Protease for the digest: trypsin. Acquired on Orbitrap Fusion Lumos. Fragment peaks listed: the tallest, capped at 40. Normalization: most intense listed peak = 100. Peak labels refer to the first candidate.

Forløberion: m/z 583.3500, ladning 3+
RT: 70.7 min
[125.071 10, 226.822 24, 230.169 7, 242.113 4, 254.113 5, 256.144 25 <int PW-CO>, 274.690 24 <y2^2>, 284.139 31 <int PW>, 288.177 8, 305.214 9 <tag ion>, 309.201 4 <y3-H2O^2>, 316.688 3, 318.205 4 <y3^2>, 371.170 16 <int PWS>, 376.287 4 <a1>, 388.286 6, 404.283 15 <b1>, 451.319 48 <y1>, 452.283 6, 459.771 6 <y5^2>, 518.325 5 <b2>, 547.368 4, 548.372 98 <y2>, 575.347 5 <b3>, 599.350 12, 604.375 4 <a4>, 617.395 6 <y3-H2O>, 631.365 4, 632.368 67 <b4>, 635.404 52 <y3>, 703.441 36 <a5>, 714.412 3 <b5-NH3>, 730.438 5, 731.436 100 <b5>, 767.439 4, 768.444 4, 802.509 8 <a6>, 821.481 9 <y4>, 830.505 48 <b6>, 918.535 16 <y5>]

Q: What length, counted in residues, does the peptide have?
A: The peptide has 11 residues.

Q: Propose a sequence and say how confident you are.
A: [TMTpro]-VNGGVVPWSPK[TMTpro] (very high)

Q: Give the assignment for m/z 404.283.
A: Identity of m/z 404.283: b1 - the first residue (V), charge 1+.

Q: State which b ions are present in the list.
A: b1, b2, b3, b4, b5 and b6.